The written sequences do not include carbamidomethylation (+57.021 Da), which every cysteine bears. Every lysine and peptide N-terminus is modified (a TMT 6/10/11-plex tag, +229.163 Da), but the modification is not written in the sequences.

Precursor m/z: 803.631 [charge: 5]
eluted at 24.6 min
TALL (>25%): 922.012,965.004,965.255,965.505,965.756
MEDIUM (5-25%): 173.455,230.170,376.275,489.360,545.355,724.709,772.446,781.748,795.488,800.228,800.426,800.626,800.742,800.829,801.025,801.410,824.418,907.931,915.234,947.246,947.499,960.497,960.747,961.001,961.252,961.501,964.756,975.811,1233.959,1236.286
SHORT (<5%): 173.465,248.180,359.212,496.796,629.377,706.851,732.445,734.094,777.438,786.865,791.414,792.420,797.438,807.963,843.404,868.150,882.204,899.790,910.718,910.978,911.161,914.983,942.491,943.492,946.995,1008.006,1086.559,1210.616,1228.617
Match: EFKECMECLEKPMAPQNDKNEIK, probability 99%
Calculated mass: 4013.1109 Da
Matched intensity: 34%
Backbone bonds with an ion: 14 of 22
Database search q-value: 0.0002
From protein: Coiled-coil domain-containing protein 136 (CCDC136, Q96JN2)
Location: 901-923
Taxon: Homo sapiens
Neutral mass: 4013.119 Da
Stretches of unproven order: F2-E4, C5-M6, P12-M13, P15-D18, N20-E21
What each peak is:
- 230.170: cleaved tag
- 359.212: b1
- 376.275: y1
- 489.360: y2
- 496.796: b4++
- 545.355: y5++
- 706.851: b7++
- 724.709: b11+++
- 732.445: y4
- 734.094: y13+++
- 772.446: y9++
- 786.865: b8++
- 800.228: parent-NH3^5
- 800.426: parent-NH3^5 isotope
- 800.626: parent-NH3^5 2nd isotope
- 800.742: b13+++
- 800.829: parent-NH3^5 3rd isotope
- 807.963: y10++
- 824.418: b14+++
- 843.404: b9++
- 868.150: y16+++
- 907.931: b10++
- 911.161: y17+++
- 922.012: y12++
- 975.811: b18+++
- 1086.559: b11++

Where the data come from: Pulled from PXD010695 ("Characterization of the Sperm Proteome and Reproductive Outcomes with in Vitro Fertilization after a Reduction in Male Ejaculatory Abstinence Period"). The sample comes from Homo sapiens. The sample: material: sperm from semen; clinical group: normal. Cleavage enzyme: trypsin. Fragment spectra were generated by HCD and measured on Orbitrap Fusion.